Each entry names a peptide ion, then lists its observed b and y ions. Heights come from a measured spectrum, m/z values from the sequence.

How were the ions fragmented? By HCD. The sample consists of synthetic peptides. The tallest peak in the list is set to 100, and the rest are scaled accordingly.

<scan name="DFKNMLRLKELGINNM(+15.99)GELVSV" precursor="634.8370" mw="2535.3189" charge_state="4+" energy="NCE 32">
<productMz>118.086 205.118 263.103 304.187 558.312 596.326 596.661 603.335 638.348 645.338 664.345 707.359 723.400 745.054 779.942 816.437 836.964 893.985 894.488 967.503 996.014 1060.535 1117.077</productMz>
<RelativeIntensity>37 100 3 2 4 12 9 3 4 10 11 38 5 8 10 5 9 8 10 6 4 20 12</RelativeIntensity>
<ion>"y1" "y2" "b2" "y3" "b14^3+" "b15^3+" "y16^3+" "y6" "b10^2+" "b16^3+" "b17^3+" "b18^3+" "b12^2+" "b19^3+" "b13^2+" "y15^2+" "b14^2+" "b15^2+" "y16^2+" "b16^2+" "b17^2+" "b18^2+" "b19^2+"</ion>
</scan>

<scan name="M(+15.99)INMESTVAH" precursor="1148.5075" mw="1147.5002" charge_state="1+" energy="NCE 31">
<productMz>156.077 227.114 261.127 326.182 375.170 427.230 506.210 514.262 635.253 643.305 722.285 888.388</productMz>
<RelativeIntensity>100 86 38 34 62 54 54 75 75 32 32 33</RelativeIntensity>
<ion>"y1" "y2" "b2" "y3" "b3" "y4" "b4" "y5" "b5" "y6" "b6" "y8"</ion>
</scan>

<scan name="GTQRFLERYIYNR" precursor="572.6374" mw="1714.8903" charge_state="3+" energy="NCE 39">
<productMz>159.076 175.119 222.122 283.158 287.135 289.162 295.656 416.719 442.741 443.236 452.225 494.770 507.262 563.804 565.309 576.301 590.305 632.844 637.338 703.389 714.375 715.389 728.373 771.397 832.431</productMz>
<RelativeIntensity>21 100 3 1 2 16 2 2 64 46 98 55 24 41 69 29 19 32 94 22 22 3 74 75 28</RelativeIntensity>
<ion>"b2" "y1" "b4^2+" "y4^2+" "b3" "y2" "b5^2+" "b7^2+" "y6^2+" "b4" "y3" "b8^2+" "y7^2+" "y8^2+" "y4" "b9^2+" "b5" "b10^2+" "y9^2+" "b6" "b11^2+" "y10^2+" "y5" "b12^2+" "b7"</ion>
</scan>

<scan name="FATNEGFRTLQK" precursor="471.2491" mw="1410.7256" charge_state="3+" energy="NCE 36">
<productMz>147.113 219.113 388.255 546.793 597.317 632.836 633.317 645.404 792.473 849.494 978.537</productMz>
<RelativeIntensity>100 39 8 9 23 12 11 23 8 64 45</RelativeIntensity>
<ion>"y1" "b2" "y3" "y9^2+" "y10^2+" "y11^2+" "b11^2+" "y5" "y6" "y7" "y8"</ion>
</scan>

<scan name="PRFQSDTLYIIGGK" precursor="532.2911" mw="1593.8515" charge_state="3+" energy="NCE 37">
<productMz>131.081 147.113 187.624 204.134 244.166 254.161 261.156 265.148 308.664 325.697 366.177 374.240 401.230 416.701 473.243 487.324 529.288 554.775 616.320 650.387 731.347 763.471 832.395 864.519 945.479 979.546 1066.578 1108.542 1221.626</productMz>
<RelativeIntensity>1 16 1 22 1 18 100 8 4 1 18 97 5 7 1 43 16 1 10 58 61 10 33 4 16 1 1 5 1</RelativeIntensity>
<ion>"y3^2+" "y1" "y4^2+" "y2" "y5^2+" "b2" "y3" "b4^2+" "b5^2+" "y6^2+" "b6^2+" "y4" "b3" "b7^2+" "b8^2+" "y5" "b4" "b9^2+" "b5" "y6" "b6" "y7" "b7" "y8" "b8" "y9" "y10" "b9" "b10"</ion>
</scan>

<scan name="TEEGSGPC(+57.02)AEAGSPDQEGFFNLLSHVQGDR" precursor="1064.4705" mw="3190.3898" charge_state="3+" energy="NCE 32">
<productMz>175.119 231.098 347.167 356.180 360.140 417.162 456.238 475.226 574.294 643.336 711.353 716.870 745.381 798.385 809.902 873.932 911.469 979.971 1018.378 1023.487 1024.553 1051.998 1087.517 1089.415 1138.596 1152.038 1187.557 1267.572 1285.665 1316.098 1344.609 1416.636 1432.733 1489.755 1618.797 1746.856 1958.936</productMz>
<RelativeIntensity>41 47 32 6 9 4 6 54 40 9 45 5 13 100 8 12 61 56 8 13 33 32 39 6 43 21 12 5 43 20 11 7 12 36 10 7 8</RelativeIntensity>
<ion>"y1" "b2" "y3" "y6^2+" "b3" "b4" "y8^2+" "y4" "y5" "y11^2+" "y6" "y12^2+" "y13^2+" "y7" "y14^2+" "y15^2+" "y8" "y17^2+" "b10" "y18^2+" "y9" "y19^2+" "y20^2+" "b11" "y10" "y21^2+" "y22^2+" "y23^2+" "y11" "y24^2+" "y25^2+" "y27^2+" "y12" "y13" "y14" "y15" "y17"</ion>
</scan>

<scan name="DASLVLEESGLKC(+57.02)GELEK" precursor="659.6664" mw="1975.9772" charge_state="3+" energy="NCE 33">
<productMz>147.113 187.071 274.103 276.155 387.187 389.239 486.256 518.282 560.787 575.304 625.308 689.830 735.334 746.372 795.906 852.448 863.429 895.964 976.513 1033.535 1120.567 1249.609 1378.652 1491.736</productMz>
<RelativeIntensity>24 50 50 10 14 12 3 3 20 11 20 44 28 100 73 18 25 16 9 21 28 21 16 4</RelativeIntensity>
<ion>"y1" "b2" "b3" "y2" "b4" "y3" "b5" "y4" "y10^2+" "y5" "y11^2+" "y12^2+" "y6" "y13^2+" "y14^2+" "y15^2+" "y7" "y16^2+" "y8" "y9" "y10" "y11" "y12" "y13"</ion>
</scan>

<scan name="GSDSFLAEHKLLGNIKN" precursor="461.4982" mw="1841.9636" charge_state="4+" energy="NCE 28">
<productMz>133.061 145.061 261.156 374.240 412.907 450.287 450.602 499.624 518.817 528.279 528.635 545.304 566.977 583.338 618.857 658.388 675.399 748.933</productMz>
<RelativeIntensity>100 31 45 21 6 6 14 27 18 6 38 18 33 10 66 7 67 17</RelativeIntensity>
<ion>"y1" "b2" "y2" "y3" "y11^3+" "y8^2+" "y12^3+" "y13^3+" "y9^2+" "b15^3+" "y14^3+" "y5" "y15^3+" "y10^2+" "y11^2+" "y6" "y12^2+" "y13^2+"</ion>
</scan>

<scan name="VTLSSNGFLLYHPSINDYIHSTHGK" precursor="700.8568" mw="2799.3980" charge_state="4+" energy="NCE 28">
<productMz>147.113 201.123 204.134 314.207 333.670 390.212 401.239 471.743 490.244 529.273 627.980 659.336 665.674 666.332 686.336 714.697 715.377 733.704 734.863 771.719 779.416 800.729 803.392 829.740 867.435 872.457 884.924 885.438 901.117 929.970 941.466 942.479 998.008 1071.542 1100.053 1157.074 1200.590 1244.106 1468.718</productMz>
<RelativeIntensity>11 100 5 4 10 4 7 11 5 13 9 5 13 28 7 8 10 22 48 30 9 52 34 94 45 13 36 33 7 8 39 26 31 14 11 8 18 13 9</RelativeIntensity>
<ion>"y1" "b2" "y2" "b3" "y6^2+" "y7^2+" "b4" "y8^2+" "y13^3+" "y5" "y16^3+" "b7" "y17^3+" "y6" "y12^2+" "y18^3+" "b13^2+" "y19^3+" "y13^2+" "y20^3+" "y7" "y21^3+" "y14^2+" "y22^3+" "y23^3+" "b16^2+" "y15^2+" "b24^3+" "y24^3+" "b17^2+" "y16^2+" "y8" "y17^2+" "y18^2+" "y19^2+" "y20^2+" "y21^2+" "y22^2+" "y13"</ion>
</scan>

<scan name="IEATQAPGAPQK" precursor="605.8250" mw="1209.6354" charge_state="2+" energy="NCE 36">
<productMz>147.113 243.134 275.171 314.171 372.224 443.261 500.283 597.336 668.373 796.431 897.479 968.516</productMz>
<RelativeIntensity>11 58 3 11 77 9 3 100 35 9 10 22</RelativeIntensity>
<ion>"y1" "b2" "y2" "b3" "y3" "y4" "y5" "y6" "y7" "y8" "y9" "y10"</ion>
</scan>

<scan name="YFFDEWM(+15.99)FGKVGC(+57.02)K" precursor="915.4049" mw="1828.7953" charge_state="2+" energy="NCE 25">
<productMz>147.113 307.143 311.139 364.165 458.207 463.233 573.234 591.328 629.291 648.350 686.805 702.277 760.339 795.418 833.873 888.356 942.454 1128.533 1257.575 1372.602 1466.645 1519.671</productMz>
<RelativeIntensity>10 16 65 63 8 36 23 13 13 24 10 11 100 35 16 9 30 38 26 34 19 26</RelativeIntensity>
<ion>"y1" "y2" "b2" "y3" "b3" "y4" "b4" "y5" "y10^2+" "y6" "y11^2+" "b5" "y12^2+" "y7" "y13^2+" "b6" "y8" "y9" "y10" "y11" "b11" "y12"</ion>
</scan>

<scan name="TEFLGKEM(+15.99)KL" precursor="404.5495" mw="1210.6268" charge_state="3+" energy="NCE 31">
<productMz>132.102 231.098 260.197 361.199 407.232 417.741 491.276 664.370 721.391 834.475</productMz>
<RelativeIntensity>55 53 24 39 20 34 16 12 100 23</RelativeIntensity>
<ion>"y1" "b2" "y2" "y6^2+" "y3" "y7^2+" "y8^2+" "y5" "y6" "y7"</ion>
</scan>

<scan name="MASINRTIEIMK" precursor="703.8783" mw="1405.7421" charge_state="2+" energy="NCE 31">
<productMz>147.113 203.085 278.153 290.117 387.700 391.237 444.242 502.781 508.763 520.280 565.305 602.840 638.358 673.345 734.412 774.393 887.477 890.513 1004.556 1016.519 1117.640 1129.603 1204.672 1260.644 1275.709</productMz>
<RelativeIntensity>43 11 57 6 3 17 4 1 22 7 4 9 8 6 3 6 12 2 7 100 3 55 11 29 5</RelativeIntensity>
<ion>"y1" "b2" "y2" "b3" "b7^2+" "y3" "b8^2+" "y8^2+" "b9^2+" "y4" "b10^2+" "y10^2+" "y11^2+" "b6" "y6" "b7" "b8" "y7" "y8" "b9" "y9" "b10" "y10" "b11" "y11"</ion>
</scan>